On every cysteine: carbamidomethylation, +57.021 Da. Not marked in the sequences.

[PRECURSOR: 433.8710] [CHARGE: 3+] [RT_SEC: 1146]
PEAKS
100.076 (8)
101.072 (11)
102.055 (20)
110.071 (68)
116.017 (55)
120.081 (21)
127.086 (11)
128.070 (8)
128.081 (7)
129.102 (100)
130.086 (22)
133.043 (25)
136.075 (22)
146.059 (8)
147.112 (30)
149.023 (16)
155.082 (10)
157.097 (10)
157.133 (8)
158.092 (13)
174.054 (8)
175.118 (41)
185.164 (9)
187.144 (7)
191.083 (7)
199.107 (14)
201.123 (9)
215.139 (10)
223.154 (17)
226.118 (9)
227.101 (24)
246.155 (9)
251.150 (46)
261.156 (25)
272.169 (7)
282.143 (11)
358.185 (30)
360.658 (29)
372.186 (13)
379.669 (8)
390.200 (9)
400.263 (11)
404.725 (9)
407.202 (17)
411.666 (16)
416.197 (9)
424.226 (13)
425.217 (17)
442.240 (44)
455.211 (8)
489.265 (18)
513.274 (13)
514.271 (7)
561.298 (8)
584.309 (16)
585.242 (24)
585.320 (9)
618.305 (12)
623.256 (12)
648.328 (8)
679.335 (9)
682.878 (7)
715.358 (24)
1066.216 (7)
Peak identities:
| m/z | ion |
|---|---|
| 147.112 | y1 |
| 261.156 | y2 |
| 390.200 | y3 |
| 489.265 | y4 |
| 618.305 | y5 |
| 715.358 | y6 |
| 358.185 | y6(2+) |
| 251.150 | b2 |
| 425.217 | b4 |
| 585.242 | b5 |
| 129.102 | y1-H2O |
| 130.086 | y1-NH3 |
| 372.186 | y3-H2O |
| 407.202 | b4-H2O |
| 223.154 | a2 |
| 455.211 | internal-PEVE |
| 102.055 | immonium E |
| 110.071 | immonium H |
| 133.043 | immonium C(cam) |
Putative IDs:
  HLSSCPEVENK (0.99)
PTMs: only the fixed ones | Monoisotopic mass: 1298.5925 Da | Error: -1.0 ppm | Explained intensity: 46% | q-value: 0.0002 | Measured neutral mass: 1298.591 Da | Residues the ladder does not order: H1-L2

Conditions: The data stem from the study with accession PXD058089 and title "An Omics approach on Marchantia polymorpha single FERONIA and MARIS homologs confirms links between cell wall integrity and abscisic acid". The sample is from Marchantia polymorpha. Sample details: run type: fraction series; material: thallus with rhizoids; pooled conditions: Tak-1, Tak-2, Mpfer-1, Mpmri-1; extract: strong cation exchange fractionation; fraction: SCX fraction 8. Digested with trypsin. How were the spectra acquired? On Q Exactive Plus, using HCD.